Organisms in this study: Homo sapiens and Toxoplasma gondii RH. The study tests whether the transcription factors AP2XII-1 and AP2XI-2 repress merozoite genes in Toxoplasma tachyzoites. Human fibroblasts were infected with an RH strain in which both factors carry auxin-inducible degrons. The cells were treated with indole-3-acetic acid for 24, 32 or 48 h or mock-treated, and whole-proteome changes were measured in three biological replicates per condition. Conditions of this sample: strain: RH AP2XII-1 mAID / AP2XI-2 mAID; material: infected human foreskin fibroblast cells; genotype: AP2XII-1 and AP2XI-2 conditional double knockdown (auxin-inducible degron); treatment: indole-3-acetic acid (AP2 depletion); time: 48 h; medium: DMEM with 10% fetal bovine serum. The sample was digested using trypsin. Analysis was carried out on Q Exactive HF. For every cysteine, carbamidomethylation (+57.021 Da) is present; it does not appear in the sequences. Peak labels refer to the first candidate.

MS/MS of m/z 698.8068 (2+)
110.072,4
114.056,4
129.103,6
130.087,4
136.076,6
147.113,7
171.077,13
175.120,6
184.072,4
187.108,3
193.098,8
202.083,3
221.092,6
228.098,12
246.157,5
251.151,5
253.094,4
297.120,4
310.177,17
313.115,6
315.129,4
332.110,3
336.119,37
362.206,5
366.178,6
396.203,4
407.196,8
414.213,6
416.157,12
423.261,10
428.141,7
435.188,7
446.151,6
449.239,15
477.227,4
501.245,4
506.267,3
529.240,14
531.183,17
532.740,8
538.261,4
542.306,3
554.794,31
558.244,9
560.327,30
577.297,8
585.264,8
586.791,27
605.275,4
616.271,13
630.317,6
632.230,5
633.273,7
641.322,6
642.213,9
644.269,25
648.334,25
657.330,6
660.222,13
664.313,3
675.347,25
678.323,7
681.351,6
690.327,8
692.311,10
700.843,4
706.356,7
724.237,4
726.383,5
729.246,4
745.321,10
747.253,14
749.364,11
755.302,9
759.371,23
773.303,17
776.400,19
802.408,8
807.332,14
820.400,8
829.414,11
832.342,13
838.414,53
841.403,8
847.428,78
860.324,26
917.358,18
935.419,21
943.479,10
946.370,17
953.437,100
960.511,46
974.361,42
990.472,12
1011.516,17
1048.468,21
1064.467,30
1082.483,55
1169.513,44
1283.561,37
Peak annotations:
147.113	y1
310.177	y2
423.261	y3
560.327	y4
675.347	y5
838.414	y6
953.437	y7
477.227	y7++
1082.483	y8
1169.513	y9
585.264	y9++
1283.561	y11
114.056	b1
171.077	b2
228.098	b3
315.129	b4
974.361	b9
129.103	y1-H2O
130.087	y1-NH3
542.306	y4-H2O
657.330	y5-H2O
820.400	y6-H2O
935.419	y7-H2O
1064.467	y8-H2O
532.740	y8-H2O++
633.273	y11-H2O++
297.120	b4-H2O
184.072	int(GGS-H2O)
202.083	int(GGS)
332.110	int(SED)
366.178	int(DHL)
414.213	int(HLY)
416.157	int(YDH)
529.240	int(YDHL)
531.183	int(DYDH)
110.072	imm H
136.076	imm Y
Assignment: [Acetyl]-AGGSEDYDHLYK [99%]
Modifications: acetylation on the N-terminus | Molecular formula: C61H85N15O23 | Error: +3.4 ppm | Bonds covered: 11 of 11 | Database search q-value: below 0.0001 | Protein's organism: Toxoplasma gondii
Further peaks fit a co-eluting peptide: GYDVIAQAQSGTGK, charge 2, m/z 697.85; its peaks: b2 221.092, b3 336.119, y4 362.206, b4 435.188, y5 449.239, y6 577.297, y7 648.334, y9 847.428, y10 960.511